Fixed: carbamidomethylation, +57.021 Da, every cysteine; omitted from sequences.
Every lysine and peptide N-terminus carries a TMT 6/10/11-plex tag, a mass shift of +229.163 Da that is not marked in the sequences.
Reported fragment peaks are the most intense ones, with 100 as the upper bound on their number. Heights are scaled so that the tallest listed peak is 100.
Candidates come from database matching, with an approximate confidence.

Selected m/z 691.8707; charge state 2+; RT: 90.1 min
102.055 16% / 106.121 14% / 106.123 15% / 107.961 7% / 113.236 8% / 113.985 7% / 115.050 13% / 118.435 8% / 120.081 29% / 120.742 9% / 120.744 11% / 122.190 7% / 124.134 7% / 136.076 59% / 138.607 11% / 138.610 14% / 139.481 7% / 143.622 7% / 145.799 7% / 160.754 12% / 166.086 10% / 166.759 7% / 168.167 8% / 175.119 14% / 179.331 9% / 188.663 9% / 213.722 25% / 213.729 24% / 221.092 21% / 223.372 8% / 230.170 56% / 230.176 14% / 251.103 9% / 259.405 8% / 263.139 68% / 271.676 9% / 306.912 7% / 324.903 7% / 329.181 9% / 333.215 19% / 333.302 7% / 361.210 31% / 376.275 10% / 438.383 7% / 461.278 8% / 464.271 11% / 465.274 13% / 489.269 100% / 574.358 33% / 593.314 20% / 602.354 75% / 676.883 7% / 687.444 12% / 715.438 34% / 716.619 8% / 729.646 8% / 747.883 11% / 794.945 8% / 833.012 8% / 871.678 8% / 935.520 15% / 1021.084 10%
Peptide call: MQLIYGGQPF [99%]
Elemental formula: C62[13C]4H100N13[15N]O16S
Calculated mass: 1381.7267 Da
Precursor error: +0.1 ppm
Measured neutral mass: 1381.727 Da
Order not fixed by the main ion series: Y5-G6, G7-Q8
Matched peaks:
- 115.050: int(GG)
- 120.081: imm(F)
- 136.076: imm(Y)
- 166.086: y1+
- 221.092: int(YG)
- 230.170: tag ion
- 263.139: y2+
- 333.215: a1+
- 361.210: b1+
- 461.278: a2+
- 489.269: b2+
- 574.358: a3+
- 602.354: b3+
- 687.444: a4+
- 715.438: b4+
- 935.520: b6+

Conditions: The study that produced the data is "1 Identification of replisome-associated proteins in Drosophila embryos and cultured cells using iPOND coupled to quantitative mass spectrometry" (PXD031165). Sample organism: Drosophila melanogaster. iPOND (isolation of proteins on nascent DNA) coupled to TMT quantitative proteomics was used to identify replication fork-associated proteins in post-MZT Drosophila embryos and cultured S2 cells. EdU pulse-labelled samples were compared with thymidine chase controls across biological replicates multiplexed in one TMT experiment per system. Conditions of this sample: material: whole embryos; time: 3-5 h after egg laying (post-MZT); extract: iPOND streptavidin pull-down of EdU-labelled nascent chromatin; multiplexed conditions: EdU pulse and thymidine chase replicates. Enzyme used for proteolysis: trypsin. The fragments were produced by HCD.